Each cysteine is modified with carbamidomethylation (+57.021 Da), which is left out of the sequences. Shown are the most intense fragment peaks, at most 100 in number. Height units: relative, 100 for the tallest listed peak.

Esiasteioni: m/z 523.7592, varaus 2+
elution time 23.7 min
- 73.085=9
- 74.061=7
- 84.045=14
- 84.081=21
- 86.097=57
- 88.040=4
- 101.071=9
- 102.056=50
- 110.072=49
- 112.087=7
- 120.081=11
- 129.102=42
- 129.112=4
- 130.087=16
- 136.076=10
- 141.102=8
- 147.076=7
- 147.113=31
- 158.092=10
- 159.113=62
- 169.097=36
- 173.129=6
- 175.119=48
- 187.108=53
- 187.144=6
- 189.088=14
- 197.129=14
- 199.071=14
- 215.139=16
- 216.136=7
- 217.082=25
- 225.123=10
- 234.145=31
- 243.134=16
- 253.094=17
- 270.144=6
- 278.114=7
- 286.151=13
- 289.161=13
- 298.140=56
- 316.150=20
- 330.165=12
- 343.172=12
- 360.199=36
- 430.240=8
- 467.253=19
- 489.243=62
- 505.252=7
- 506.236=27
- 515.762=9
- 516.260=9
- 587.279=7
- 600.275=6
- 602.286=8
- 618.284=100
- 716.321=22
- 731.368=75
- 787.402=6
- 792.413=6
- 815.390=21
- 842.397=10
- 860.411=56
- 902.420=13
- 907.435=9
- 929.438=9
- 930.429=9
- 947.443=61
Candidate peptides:
1. VSELEEANR | very high, 99%
Backbone bonds with an ion: 8 of 8
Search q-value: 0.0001
Taxon: Giardia intestinalis
Observed mass: 1045.504 Da
Order not fixed by the main ion series: none
What each peak is: y5 at 618.28 | y6 at 731.37 | a2 at 159.11 | y4 at 489.24 | y8 at 947.44 | Imm-L/I at 86.10 | y7 at 860.41 | b3-H2O at 298.14 | b2 at 187.11 | Imm-E at 102.06 | y1 at 175.12 | y3 at 360.20 | b2-H2O at 169.10 | int. SE at 217.08 | b3 at 316.15 | int. EL-CO at 215.14 | int. EL at 243.13 | Imm-E-H2O at 84.05 | int. SE-H2O at 199.07 | int. SE-CO at 189.09 | y2 at 289.16 | int. SEL at 330.17 | y3-NH3 at 343.17 | y1-NH3 at 158.09 | y7-H2O at 842.40 | int. EL-H2O at 225.12 | y8-H2O at 929.44 | Imm-R-NH3 at 112.09 | y5-H2O at 600.28 | Imm-R at 129.11

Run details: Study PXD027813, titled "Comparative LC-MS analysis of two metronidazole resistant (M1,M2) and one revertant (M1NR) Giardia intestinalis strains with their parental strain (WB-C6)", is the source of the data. Species of origin: Giardia lamblia ATCC 50803. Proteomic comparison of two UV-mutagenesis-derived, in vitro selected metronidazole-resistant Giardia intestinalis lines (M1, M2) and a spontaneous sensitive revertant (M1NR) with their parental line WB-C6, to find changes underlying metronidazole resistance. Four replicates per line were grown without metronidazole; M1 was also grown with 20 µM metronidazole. Trophozoites grown to 80% confluence in TYI-S-33, PBS-washed pellets lysed in octyl glucopyranoside/6 M urea, reduced, alkylated, on-filter trypsin digest; label-free 150 min C18 reversed-phase gradient on Q Exactive Plus Orbitrap. Protease: trypsin. Fragmentation: HCD; instrument: Q Exactive Plus.